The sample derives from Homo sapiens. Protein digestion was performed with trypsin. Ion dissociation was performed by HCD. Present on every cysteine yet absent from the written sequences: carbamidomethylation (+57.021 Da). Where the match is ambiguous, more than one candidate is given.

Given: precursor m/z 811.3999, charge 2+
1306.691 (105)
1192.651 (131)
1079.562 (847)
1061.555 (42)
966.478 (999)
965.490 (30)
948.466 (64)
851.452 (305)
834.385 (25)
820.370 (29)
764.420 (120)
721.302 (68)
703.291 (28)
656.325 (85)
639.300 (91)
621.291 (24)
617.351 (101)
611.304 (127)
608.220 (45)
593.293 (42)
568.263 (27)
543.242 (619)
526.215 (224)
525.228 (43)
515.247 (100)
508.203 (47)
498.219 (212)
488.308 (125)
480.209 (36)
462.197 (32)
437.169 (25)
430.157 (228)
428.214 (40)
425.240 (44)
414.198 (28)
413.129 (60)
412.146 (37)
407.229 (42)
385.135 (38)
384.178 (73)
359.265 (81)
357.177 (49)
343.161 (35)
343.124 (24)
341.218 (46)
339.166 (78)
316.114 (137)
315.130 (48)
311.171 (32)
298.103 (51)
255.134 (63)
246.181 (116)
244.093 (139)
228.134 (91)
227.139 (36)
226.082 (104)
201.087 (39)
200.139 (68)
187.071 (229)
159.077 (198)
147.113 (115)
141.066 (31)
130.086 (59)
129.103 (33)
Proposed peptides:
- DAENLIDSFQ[Deamidated]EIVK - 0.99
Molecular formula: C71H112N16O27
Calculated mass: 1620.7883 Da
Mass error: -1.9 ppm
Species: Homo sapiens
Measured neutral mass: 1620.785 Da
Order taken from the database: D1-A2
Matched peaks:
1306.691 (105) = y11
1192.651 (131) = y10
1079.562 (847) = y9
1061.555 (42) = y9-18
966.478 (999) = y8
965.490 (30) = unknown
948.466 (64) = y8-18
851.452 (305) = y7
834.385 (25) = unknown
820.370 (29) = unknown
764.420 (120) = y6
721.302 (68) = unknown
703.291 (28) = unknown
656.325 (85) = b6
639.300 (91) = b6-17
621.291 (24) = unknown
617.351 (101) = y5
611.304 (127) = unknown
608.220 (45) = unknown
593.293 (42) = unknown
568.263 (27) = unknown
543.242 (619) = b5
526.215 (224) = b5-17
525.228 (43) = b5-18
515.247 (100) = a5
508.203 (47) = unknown
498.219 (212) = unknown
488.308 (125) = y4
480.209 (36) = unknown
462.197 (32) = unknown
437.169 (25) = unknown
430.157 (228) = b4
428.214 (40) = int AENL
425.240 (44) = unknown
414.198 (28) = unknown
413.129 (60) = b4-17
412.146 (37) = b4-18
407.229 (42) = unknown
385.135 (38) = unknown
384.178 (73) = unknown
359.265 (81) = y3
357.177 (49) = int ENL
343.161 (35) = unknown
343.124 (24) = unknown
341.218 (46) = int NLI
339.166 (78) = int ENL-18
316.114 (137) = b3
315.130 (48) = int AEN
311.171 (32) = unknown
298.103 (51) = b3-18
255.134 (63) = unknown
246.181 (116) = y2
244.093 (139) = int EN
228.134 (91) = int NL
227.139 (36) = unknown
226.082 (104) = int EN-18
201.087 (39) = int AE
200.139 (68) = int NL-28
187.071 (229) = b2
159.077 (198) = a2
147.113 (115) = y1
141.066 (31) = unknown
130.086 (59) = y1-17
129.103 (33) = y1-18